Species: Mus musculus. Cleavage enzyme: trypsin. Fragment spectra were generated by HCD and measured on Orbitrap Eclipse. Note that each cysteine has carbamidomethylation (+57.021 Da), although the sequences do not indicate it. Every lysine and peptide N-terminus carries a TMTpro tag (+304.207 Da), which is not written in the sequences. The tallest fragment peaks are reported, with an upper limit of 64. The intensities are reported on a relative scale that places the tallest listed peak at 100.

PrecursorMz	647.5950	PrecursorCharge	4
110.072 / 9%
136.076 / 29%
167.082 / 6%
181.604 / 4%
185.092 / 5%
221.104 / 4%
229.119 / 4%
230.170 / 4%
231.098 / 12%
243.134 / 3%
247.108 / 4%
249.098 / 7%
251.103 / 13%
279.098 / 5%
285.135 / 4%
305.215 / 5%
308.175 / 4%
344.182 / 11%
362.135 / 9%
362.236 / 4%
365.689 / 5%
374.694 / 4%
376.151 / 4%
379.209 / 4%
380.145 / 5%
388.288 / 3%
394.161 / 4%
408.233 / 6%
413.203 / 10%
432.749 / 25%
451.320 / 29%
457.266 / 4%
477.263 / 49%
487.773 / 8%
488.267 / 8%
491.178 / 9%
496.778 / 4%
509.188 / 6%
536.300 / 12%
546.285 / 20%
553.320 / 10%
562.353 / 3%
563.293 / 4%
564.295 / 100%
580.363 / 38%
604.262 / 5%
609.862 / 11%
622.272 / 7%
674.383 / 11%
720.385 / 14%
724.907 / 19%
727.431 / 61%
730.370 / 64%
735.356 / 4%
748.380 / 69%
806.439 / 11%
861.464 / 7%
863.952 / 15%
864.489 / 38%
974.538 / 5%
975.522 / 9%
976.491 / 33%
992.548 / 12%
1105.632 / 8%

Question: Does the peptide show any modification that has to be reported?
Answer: The answer is no.

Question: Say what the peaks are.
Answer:
110.07	immonium H
136.08	immonium Y
167.08	internal SP-H2O
185.09	internal SP
229.12	internal ID
231.10	internal TE
243.13	internal EL
251.10	internal DY-CO
279.10	internal DY
285.14	internal HF
305.22	cleaved tag
344.18	internal TEL
362.14	internal DYT-H2O
362.24	b1
376.15	internal YTE-H2O
379.21	internal LQH
380.15	internal DYT
394.16	internal YTE
413.20	internal PSID
432.75	y4(2+)
451.32	y1
457.27	internal TELL
477.26	b2
487.77	y5-H2O(2+)
488.27	y5-NH3(2+)
496.78	y5(2+)
509.19	internal DYTE
536.30	a3
546.29	b3-H2O
553.32	y6(2+)
562.35	y2-H2O
564.30	b3
580.36	y2
609.86	y7(2+)
674.38	y8(2+)
720.39	a5
724.91	y9(2+)
727.43	y3
730.37	b5-H2O
748.38	b5
806.44	y10(2+)
861.46	b6
863.95	y11(2+)
864.49	y4
974.54	y5-H2O
975.52	y5-NH3
976.49	b7
992.55	y5
1105.63	y6

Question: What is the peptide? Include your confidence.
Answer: GDSPSIDYTELLQHFEK, 99%

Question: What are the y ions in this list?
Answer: y1, y2, y3, y4, y5, y6, y7, y8, y9, y10 and y11.

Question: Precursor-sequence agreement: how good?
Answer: +1.8 ppm, based on a calculated m/z of 647.5938.